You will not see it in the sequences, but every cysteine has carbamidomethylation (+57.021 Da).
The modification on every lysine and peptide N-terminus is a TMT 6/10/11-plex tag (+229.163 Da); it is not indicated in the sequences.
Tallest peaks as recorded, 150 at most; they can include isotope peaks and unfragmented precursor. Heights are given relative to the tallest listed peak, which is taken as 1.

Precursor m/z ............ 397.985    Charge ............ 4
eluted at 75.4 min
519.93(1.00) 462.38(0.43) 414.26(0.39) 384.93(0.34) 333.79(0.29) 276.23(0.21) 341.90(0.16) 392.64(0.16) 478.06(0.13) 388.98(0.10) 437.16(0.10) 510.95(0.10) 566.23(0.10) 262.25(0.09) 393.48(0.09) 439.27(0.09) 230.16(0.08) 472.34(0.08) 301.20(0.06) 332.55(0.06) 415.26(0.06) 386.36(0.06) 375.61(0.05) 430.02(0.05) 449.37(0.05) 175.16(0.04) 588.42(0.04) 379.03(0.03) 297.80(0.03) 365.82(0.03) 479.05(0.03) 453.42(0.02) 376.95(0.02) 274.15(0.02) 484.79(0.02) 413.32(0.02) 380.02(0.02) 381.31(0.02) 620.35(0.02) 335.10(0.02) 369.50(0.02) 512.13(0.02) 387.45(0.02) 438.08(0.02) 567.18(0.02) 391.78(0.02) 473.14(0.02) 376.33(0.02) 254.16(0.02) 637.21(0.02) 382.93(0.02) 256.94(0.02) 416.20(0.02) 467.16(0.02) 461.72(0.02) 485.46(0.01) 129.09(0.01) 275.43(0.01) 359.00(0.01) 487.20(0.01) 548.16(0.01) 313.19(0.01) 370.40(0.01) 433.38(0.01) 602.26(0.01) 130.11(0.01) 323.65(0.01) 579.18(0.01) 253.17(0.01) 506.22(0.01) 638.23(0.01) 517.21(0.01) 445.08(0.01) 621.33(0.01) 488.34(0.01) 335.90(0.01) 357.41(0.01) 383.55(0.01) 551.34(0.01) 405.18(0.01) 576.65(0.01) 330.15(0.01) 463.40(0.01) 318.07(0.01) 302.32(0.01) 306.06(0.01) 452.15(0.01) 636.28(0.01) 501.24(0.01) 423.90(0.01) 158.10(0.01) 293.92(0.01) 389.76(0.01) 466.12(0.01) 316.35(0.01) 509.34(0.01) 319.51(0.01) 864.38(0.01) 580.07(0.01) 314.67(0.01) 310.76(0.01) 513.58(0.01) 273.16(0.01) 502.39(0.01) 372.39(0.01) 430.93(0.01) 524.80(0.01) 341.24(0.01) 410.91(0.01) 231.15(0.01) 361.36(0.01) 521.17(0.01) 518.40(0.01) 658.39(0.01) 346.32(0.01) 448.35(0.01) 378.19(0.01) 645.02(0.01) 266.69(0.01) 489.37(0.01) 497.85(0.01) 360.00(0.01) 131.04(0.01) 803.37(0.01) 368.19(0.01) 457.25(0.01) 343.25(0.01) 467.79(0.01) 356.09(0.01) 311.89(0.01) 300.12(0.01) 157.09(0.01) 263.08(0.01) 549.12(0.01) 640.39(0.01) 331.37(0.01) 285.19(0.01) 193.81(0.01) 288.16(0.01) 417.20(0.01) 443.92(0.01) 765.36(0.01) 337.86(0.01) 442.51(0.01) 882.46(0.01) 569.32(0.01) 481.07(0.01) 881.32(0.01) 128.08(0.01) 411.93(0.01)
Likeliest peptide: AIHDKEYVR, 99%
Modifications: only the fixed ones | Elemental formula: C66[13C]8H119N17[15N]2O19 | Matched intensity: 65% | Bond coverage: 8 of 8 | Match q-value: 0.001 | Source protein: Alpha-aminoadipic semialdehyde synthase, mitochondrial (Aass, A2VCW9) | Position in protein: 66-74 | Observed mass: 1587.911 Da | Order not shown by the fragments: none
Assignments:
mz,ion
519.93,y6²⁺
462.38,y5²⁺
414.26,b2
384.93,b6³⁺
333.79,b4²⁺
276.23,b3²⁺
341.90,b5³⁺
392.64,y7³⁺
437.16,y3
510.95,y6-H2O²⁺
566.23,y4
439.27,b7³⁺
472.34,b8³⁺
301.20,b1
415.26,b2+i
386.36,a2
175.16,y1
588.42,y7²⁺
274.15,y2
438.08,y3+i
567.18,y4+i

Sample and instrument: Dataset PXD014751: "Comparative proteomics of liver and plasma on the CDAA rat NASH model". The biological material was derived from Rattus norvegicus. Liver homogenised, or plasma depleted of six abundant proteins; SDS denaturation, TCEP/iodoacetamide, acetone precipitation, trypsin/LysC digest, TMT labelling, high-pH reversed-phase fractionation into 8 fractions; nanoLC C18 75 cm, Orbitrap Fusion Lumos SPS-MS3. Sample details: strain: Han Wistar (RjHan:WI); time: 12 weeks on diet; diet: CDAA and CSAA animals mixed in one TMT plex. Enzyme: trypsin. The spectra come from Orbitrap Fusion Lumos, and fragmentation was by CID. Fragment masses are of low resolution, good to about 0.5 m/z.